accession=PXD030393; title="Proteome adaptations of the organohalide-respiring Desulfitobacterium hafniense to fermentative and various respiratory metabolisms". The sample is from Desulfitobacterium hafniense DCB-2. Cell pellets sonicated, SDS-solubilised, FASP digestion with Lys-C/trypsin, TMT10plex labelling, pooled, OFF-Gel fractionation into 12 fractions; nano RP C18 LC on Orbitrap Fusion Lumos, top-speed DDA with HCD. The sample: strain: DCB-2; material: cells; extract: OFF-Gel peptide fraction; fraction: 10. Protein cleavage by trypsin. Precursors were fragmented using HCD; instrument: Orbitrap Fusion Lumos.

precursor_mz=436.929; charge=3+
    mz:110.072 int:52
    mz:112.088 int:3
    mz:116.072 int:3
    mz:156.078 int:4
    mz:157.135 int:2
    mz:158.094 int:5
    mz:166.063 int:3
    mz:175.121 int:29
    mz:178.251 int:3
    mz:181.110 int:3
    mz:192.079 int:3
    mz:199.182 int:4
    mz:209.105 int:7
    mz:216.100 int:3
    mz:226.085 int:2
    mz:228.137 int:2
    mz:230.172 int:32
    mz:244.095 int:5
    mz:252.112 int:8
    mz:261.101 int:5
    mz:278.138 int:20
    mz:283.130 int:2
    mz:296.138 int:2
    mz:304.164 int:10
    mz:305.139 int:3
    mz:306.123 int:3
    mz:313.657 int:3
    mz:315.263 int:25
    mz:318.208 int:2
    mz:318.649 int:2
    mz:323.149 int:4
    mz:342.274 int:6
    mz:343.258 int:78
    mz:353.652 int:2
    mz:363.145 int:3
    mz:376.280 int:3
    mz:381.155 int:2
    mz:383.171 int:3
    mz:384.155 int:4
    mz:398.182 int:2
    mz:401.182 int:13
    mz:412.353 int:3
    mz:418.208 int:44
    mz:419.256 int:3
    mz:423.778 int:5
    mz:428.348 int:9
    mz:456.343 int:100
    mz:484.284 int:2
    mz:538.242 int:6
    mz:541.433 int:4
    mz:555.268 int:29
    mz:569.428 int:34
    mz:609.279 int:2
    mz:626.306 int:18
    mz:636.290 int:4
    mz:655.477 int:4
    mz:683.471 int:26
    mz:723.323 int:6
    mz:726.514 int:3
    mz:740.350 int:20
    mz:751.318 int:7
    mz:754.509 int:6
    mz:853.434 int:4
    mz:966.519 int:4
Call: (+229.16)-ILINAHNER, probability 99%
Modified residues: a TMT 6/10/11-plex tag on the N-terminus; Calculated mass: 1307.7513 Da; Backbone bonds with an ion: 8 of 8; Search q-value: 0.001; Taxon: Desulfitobacterium hafniense; Measured neutral mass: 1307.765 Da; Stretches of unproven order: none
Peaks accounted for: 110.072 (immonium H); 112.088 (immonium R-NH3); 158.094 (y1-NH3); 175.121 (y1); 181.110 (internal-AH-CO); 209.105 (internal-AH); 216.100 (internal-NE-CO); 226.085 (internal-NE-H2O); 228.137 (internal-IN); 230.172 (whole tag); 244.095 (internal-NE); 252.112 (internal-HN); 278.138 (y4(2+)); 304.164 (y2); 313.657 (y5(2+)); 315.263 (a1); 323.149 (internal-NAH); 343.258 (b1); 363.145 (internal-HNE-H2O); 381.155 (internal-HNE); 401.182 (y3-NH3); 418.208 (y3); 428.348 (a2); 456.343 (b2); 538.242 (y4-NH3); 541.433 (a3); 555.268 (y4); 569.428 (b3); 609.279 (y5-NH3); 626.306 (y5); 655.477 (a4); 683.471 (b4); 723.323 (y6-NH3); 726.514 (a5); 740.350 (y6); 754.509 (b5); 853.434 (y7); 966.519 (y8)